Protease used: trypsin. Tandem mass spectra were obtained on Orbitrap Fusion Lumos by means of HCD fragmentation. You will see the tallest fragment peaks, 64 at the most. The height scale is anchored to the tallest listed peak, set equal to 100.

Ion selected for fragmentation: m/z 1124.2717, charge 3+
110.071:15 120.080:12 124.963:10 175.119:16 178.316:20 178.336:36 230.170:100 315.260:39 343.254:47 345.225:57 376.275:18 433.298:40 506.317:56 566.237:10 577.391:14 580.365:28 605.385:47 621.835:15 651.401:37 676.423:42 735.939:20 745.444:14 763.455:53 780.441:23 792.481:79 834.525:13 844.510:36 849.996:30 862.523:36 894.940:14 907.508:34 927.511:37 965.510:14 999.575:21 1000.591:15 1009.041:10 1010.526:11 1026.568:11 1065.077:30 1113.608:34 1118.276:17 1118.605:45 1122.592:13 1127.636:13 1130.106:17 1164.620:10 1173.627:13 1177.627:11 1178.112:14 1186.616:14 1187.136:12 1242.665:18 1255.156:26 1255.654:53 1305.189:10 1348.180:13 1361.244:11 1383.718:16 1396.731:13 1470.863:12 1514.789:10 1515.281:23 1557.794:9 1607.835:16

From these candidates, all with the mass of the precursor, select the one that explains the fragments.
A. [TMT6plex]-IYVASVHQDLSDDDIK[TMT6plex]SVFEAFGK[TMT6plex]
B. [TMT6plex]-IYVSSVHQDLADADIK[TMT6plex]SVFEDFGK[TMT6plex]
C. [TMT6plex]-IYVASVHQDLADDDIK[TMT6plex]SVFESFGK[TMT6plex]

Select A ([TMT6plex]-IYVASVHQDLSDDDIK[TMT6plex]SVFEAFGK[TMT6plex]). For the b and y ions, the match counts are 29 for A, 10 for B and 20 for C.

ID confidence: near certain, 99%
Matched peaks: 110.071: H immonium | 120.080: F immonium | 230.170: intact tag | 315.260: a1 | 343.254: b1 | 376.275: y1 | 433.298: y2 | 506.317: b2 | 577.391: a3 | 580.365: y3 | 605.385: b3 | 621.835: b9++ | 651.401: y4 | 676.423: b4 | 735.939: y9++ | 745.444: b5-H2O | 763.455: b5 | 780.441: y5 | 792.481: y10++ | 834.525: a6 | 844.510: b6-H2O | 849.996: y11++ | 862.523: b6 | 907.508: y12++ | 927.511: y6 | 999.575: b7 | 1065.077: y15++ | 1113.608: y8 | 1118.276: prec-H2O+++ | 1118.605: prec-NH3+++ | 1122.592: y16++ | 1127.636: b8 | 1177.627: y17-H2O++ | 1178.112: y17-NH3++ | 1186.616: y17++ | 1242.665: b9 | 1255.156: y18++ | 1255.654: y18++ M+1 | 1383.718: y21++ | 1470.863: y9 | 1514.789: y23++ | 1515.281: y23++ M+1 | 1557.794: b12